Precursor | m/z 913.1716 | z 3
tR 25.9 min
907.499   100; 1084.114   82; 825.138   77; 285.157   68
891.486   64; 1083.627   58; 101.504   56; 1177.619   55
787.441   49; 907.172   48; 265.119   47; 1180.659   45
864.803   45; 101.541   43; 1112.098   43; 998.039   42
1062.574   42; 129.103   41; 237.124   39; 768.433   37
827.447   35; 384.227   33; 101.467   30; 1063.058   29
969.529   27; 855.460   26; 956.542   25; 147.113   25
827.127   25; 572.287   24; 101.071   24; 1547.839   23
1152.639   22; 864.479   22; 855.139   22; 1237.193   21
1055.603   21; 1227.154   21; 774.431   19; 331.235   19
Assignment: TYIGHGGKEIVERVLEPEKAAEAIK
Reliability: 90%
Chemical formula: C122H201N33O38; Calculated monoisotopic mass: 2736.4810 Da; Precursor error: +4.4 ppm; Protein match: sulfate adenylyltransferase (SAMN02745219_03055, A0A1M6L4S9); Position in protein: 2-26; Order not fixed by the main ion series: T1-Y2, G4-H5, G6-E16, P17-E22, A23-I24
Ions assigned: 147.113: y(1); 331.235: y(3); 956.542: y(9); 1083.627: y(20)++; 1180.659: y(22)++; 787.441: y(22)+++; 1237.193: y(23)++; 825.138: y(23)+++; 265.119: b(2); 572.287: b(5); 891.486: b(16)++; 129.103: y(1)-H2O; 237.124: a(2); 907.172: prec-H2O+++; 907.499: prec-NH3+++

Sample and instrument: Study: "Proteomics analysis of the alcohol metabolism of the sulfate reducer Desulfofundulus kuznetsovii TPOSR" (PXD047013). The sample was sourced from Desulfofundulus sp. TPOSR. The sample: strain: TPOSR (DSM 110707); genome: GCF_011393055.1; material: cells; treatment: lactate (20 mM) as electron donor; time: mid-exponential phase. Proteolysis: trypsin. MS instrument: Orbitrap Exploris 480 | fragmentation: HCD.